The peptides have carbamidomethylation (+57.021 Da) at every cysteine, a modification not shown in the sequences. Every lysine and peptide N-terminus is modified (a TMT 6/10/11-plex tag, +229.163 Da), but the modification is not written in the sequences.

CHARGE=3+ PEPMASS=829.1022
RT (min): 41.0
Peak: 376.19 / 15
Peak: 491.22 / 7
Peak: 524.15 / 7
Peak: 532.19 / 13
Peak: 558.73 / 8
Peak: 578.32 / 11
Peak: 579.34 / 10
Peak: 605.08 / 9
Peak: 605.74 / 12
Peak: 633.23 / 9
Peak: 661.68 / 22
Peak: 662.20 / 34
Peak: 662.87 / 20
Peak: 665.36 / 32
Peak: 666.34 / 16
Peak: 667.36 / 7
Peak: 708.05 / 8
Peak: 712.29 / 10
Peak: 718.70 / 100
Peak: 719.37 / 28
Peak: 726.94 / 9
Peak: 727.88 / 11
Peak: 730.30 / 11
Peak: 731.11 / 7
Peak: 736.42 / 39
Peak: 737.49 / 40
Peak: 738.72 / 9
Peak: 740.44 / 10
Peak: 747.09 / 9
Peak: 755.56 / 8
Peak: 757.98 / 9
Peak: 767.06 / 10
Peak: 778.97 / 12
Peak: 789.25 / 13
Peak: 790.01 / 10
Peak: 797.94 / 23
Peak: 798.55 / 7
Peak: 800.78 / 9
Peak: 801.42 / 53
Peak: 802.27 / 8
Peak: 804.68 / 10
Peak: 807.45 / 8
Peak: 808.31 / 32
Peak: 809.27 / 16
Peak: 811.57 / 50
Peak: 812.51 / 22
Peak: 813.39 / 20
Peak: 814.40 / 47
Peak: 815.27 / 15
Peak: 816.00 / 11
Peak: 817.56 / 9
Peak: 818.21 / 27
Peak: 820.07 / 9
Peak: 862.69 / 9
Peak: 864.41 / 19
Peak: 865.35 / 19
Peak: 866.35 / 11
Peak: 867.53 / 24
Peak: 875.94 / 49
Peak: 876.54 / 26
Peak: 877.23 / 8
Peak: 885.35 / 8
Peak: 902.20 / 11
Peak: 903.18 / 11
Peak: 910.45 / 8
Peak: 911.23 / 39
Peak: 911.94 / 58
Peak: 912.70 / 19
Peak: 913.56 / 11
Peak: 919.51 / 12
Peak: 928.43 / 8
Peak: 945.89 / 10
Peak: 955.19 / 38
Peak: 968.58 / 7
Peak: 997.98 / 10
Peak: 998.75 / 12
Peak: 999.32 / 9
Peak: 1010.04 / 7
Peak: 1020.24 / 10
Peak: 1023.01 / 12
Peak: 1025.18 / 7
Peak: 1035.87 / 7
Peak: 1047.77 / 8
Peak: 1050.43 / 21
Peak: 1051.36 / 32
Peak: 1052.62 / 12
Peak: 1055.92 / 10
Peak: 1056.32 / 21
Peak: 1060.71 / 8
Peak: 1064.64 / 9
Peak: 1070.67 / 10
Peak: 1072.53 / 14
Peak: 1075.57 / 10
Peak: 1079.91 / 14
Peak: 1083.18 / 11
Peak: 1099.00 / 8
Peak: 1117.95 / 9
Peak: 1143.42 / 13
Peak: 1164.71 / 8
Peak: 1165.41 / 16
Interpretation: DQHIADGELNLWQASSDK
Confidence: 0.99
Error: +7.9 ppm; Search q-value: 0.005; Organism: Escherichia coli; Order not shown by the fragments: D1-D6, G7-L9
Peak assignments:
| m/z | ion |
|---|---|
| 718.70 | b11++ |
| 811.57 | b12++ |
| 875.94 | b13++ |
| 911.23 | b14++ |
| 736.42 | y5+ |
| 662.20 | b10++ |
| 665.36 | y4+ |
| 1050.43 | y7+ |
| 864.41 | y6+ |
| 666.34 | y4+ isotope |
| 376.19 | y1+ |
| 789.25 | y12++ |
| 578.32 | y3+ |
| 997.98 | b16++ or y16-H2O++ |
| 605.08 | b9++ |
| 491.22 | y2+ |

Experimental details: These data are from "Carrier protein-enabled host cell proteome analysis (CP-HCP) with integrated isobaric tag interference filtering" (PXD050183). Sample origin: Escherichia coli. The sample: strain: DH5-alpha; material: cell lysate digest; medium: LB broth. Protein digestion was performed with trypsin. Instrument: Orbitrap Fusion, CID. MS2 resolution: low (0.5 m/z tolerance).